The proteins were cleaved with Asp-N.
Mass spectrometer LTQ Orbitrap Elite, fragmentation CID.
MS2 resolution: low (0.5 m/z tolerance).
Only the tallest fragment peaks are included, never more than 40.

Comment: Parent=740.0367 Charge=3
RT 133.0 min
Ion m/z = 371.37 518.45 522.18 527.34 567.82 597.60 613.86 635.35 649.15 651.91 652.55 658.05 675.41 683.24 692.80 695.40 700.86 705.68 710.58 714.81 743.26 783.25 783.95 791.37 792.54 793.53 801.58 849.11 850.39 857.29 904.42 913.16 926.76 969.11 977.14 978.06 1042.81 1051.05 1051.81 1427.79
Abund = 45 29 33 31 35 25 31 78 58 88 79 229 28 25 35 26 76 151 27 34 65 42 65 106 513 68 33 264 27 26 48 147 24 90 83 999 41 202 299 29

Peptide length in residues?
A total of 20 residues.

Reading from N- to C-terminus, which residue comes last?
Valine (V).

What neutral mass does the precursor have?
M = (m/z − 1.00728) × 3 = 2217.088 Da.

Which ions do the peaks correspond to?
522.18 is y4, 635.35 is y5 +L, 791.37 is y7 +GV, 904.42 is y8 +I, 1051.81 is y19^2, 658.05 is b12^2, 1427.79 is b13 +I, 792.54 is b15^2 +GV, 849.11 is b16^2 +L, 913.16 is b17^2 +Q, 977.14 is b18^2 +E, 1051.05 is b19^2 +F, 705.68 is b13-H2O^2 or b13-NH3^2

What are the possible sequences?
DDSALNERVNEAIGVLQEFV, probability 0.99